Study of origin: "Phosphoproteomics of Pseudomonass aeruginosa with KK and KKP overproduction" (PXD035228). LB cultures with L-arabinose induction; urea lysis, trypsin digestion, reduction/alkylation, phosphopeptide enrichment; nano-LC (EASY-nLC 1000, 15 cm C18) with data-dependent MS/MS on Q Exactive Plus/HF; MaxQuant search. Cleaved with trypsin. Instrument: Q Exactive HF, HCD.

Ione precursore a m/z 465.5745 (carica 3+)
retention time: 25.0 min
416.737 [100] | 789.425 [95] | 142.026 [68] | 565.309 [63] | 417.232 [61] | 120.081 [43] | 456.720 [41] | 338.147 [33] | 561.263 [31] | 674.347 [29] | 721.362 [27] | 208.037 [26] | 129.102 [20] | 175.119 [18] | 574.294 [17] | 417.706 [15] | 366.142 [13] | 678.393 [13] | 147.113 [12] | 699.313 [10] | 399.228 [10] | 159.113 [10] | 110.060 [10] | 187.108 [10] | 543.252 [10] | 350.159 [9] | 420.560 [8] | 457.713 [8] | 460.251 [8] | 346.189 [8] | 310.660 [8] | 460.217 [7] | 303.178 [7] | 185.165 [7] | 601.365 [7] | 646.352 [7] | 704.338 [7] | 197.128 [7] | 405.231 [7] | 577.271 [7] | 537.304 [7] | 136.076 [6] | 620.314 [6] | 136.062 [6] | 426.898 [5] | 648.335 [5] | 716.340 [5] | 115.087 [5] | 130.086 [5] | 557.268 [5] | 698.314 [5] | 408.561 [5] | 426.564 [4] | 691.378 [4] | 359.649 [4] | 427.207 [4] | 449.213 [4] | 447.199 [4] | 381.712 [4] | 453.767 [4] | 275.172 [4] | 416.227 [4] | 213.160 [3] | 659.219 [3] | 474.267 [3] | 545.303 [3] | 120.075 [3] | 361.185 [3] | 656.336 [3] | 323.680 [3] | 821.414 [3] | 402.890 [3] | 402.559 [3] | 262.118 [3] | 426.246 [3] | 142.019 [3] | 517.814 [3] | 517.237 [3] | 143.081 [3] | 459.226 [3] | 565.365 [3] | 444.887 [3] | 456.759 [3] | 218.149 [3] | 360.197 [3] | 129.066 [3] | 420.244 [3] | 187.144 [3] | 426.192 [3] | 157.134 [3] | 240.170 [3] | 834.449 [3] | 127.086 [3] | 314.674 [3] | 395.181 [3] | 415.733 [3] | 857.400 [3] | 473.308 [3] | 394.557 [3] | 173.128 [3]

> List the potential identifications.
SRSETLFNNAQK
Confidence: confident, 99%

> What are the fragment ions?
147.113 y1+ +K | 275.172 y2+ +Q | 460.251 y4+ +NA | 574.294 y5+ +N | 721.362 y6+ +F | 361.185 y6++ | 834.449 y7+ +L | 460.217 b4+ | 561.263 b5+ +T | 674.347 b6+ +L | 821.414 b7+ +F | 129.102 y1-H2O+ | 130.086 y1-NH3+ | 557.268 y5-NH3+ | 704.338 y6-NH3+ | 543.252 b5-H2O+ | 656.336 b6-H2O+ | 459.226 b8-H2O++ | 303.178 a3+ | 646.352 a6+ | 447.199 internal-FNNA | 120.081 F immonium